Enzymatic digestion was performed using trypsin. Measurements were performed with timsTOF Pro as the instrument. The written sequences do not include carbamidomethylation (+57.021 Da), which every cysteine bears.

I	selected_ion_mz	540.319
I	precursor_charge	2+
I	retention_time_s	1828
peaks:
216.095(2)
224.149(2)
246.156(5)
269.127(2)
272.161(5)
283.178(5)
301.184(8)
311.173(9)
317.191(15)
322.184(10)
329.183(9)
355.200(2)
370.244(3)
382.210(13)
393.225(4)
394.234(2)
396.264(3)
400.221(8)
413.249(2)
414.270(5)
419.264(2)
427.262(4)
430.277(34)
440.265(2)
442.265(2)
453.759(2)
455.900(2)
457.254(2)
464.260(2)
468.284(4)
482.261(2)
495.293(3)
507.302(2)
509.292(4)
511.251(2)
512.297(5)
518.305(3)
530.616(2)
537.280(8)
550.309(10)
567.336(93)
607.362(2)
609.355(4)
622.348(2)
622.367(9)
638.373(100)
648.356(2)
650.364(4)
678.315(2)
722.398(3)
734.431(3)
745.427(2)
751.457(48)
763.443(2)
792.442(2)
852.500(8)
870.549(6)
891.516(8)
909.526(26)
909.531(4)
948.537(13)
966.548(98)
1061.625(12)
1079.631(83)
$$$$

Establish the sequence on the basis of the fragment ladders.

The precursor at m/z 540.319 with charge 2+ has a neutral mass of 1078.623 Da.

y ladder, read from the C-terminal end, beginning with water plus a proton (19.018):
y2 246.156: +227.138 = a gap that could be A + R, or L/I + N, or Q + V
y3 317.191: +71.035 = A
y4 430.277: +113.086 = L/I
y5 567.336: +137.059 = H
y6 638.373: +71.037 = A
y7 751.457: +113.084 = L/I
y8 852.500: +101.043 = T
y9 909.526: +57.026 = G
y10 966.548: +57.022 = G
Step from the final y ion to the whole peptide (MH+): 113.08 = L/I

b ions read from the N-terminal end; the starting point is a proton (1.007):
b 329.183: +328.176 = an unassigned stretch
b 442.265: +113.082 = L/I
b 650.364: +208.099 = a gap that could be A + H
b 763.443: +113.079 = L/I
Delta mass, final b ion to full peptide (MH+ minus water): 298.18 = an unassigned stretch

The steps fix LGGTLAHLA[227.138 Da], where a mass stands for residues that they leave open. I and L are not distinguished.

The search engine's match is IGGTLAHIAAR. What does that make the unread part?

AR accounts for the 227.138 gap (calc. 227.138).
Whole peptide: calculated 1078.625 Da, measured 1078.623.

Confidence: near certain
Ion assignments: 638.373 -> y6+ | 966.548 -> y10+ | 567.336 -> y5+ | 1079.631 -> parent+ | 751.457 -> y7+ | 430.277 -> y4+ | 909.526 -> y9+ | 317.191 -> y3+ | 948.537 -> y10-H2O+ | 550.309 -> y5-NH3+ | 311.173 -> b4-H2O+ | 329.183 -> b4+ | 622.367 -> a7+ | 891.516 -> y9-H2O+ | 852.500 -> y8+ | 414.270 -> a5+ | 272.161 -> internal GTL | 246.156 -> y2+ | 393.225 -> internal AHIA | 650.364 -> b7+ | 495.293 -> b6-H2O+ | 734.431 -> y7-NH3+ | 413.249 -> y4-NH3+ | 763.443 -> b8+ | 745.427 -> b8-H2O+ | 442.265 -> b5+